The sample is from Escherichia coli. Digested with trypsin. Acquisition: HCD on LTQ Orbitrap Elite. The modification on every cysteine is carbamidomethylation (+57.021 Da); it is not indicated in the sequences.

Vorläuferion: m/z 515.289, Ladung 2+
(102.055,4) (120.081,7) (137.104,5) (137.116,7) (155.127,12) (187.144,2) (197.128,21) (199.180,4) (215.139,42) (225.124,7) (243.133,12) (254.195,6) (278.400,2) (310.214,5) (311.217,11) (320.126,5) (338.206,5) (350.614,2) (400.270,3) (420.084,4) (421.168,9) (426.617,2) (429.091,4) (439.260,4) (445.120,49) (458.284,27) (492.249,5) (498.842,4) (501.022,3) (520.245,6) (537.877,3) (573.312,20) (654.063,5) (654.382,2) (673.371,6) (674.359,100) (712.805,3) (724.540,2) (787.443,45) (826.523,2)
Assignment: ELITDFGVK(+8), probability 99%
Calculated mass: 1028.5634 Da | Share of listed intensity explained: 68% | Protein: Purine nucleoside phosphorylase DeoD-type (deoD, P0ABP9) | Protein's organism: Escherichia coli | Order not shown by the fragments: E1-L2
Interpreted peaks:
102.06 → a1+
120.08 → imm. F
137.12 → y1-H2O+
155.13 → y1+
215.14 → a2+
225.12 → b2-H2O+
243.13 → b2+
254.20 → y2+
311.22 → y3+
320.13 → int. DFG
338.21 → b3-H2O+
421.17 → int. TDFG
458.28 → y4+
573.31 → y5+
674.36 → y6+
787.44 → y7+